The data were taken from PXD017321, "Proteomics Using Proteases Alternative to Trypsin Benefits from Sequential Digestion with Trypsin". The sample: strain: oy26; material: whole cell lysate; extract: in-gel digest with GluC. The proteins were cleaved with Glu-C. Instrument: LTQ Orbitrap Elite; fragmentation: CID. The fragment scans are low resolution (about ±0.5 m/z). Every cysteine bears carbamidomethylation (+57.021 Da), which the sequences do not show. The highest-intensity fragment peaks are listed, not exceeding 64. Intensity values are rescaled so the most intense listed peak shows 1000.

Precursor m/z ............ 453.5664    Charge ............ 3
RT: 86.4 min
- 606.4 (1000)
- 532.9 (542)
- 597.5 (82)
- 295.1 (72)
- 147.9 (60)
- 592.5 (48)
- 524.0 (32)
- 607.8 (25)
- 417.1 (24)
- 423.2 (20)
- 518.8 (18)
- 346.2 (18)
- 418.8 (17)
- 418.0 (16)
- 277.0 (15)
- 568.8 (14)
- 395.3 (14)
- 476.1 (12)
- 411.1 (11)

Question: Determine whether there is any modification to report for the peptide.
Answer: No, there is none to report.

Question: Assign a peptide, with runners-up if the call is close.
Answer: HTIAWARDLFE
Conf.: 99%

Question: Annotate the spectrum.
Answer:
y1	147.9
y2	295.1
b9++	532.9
b10++	606.4
b10-H2O++	597.5

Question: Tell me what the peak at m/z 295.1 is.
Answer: What appears at m/z 295.1 is y2, namely the last 2 residues (FE), charge 1+.

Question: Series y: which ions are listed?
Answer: y1 and y2.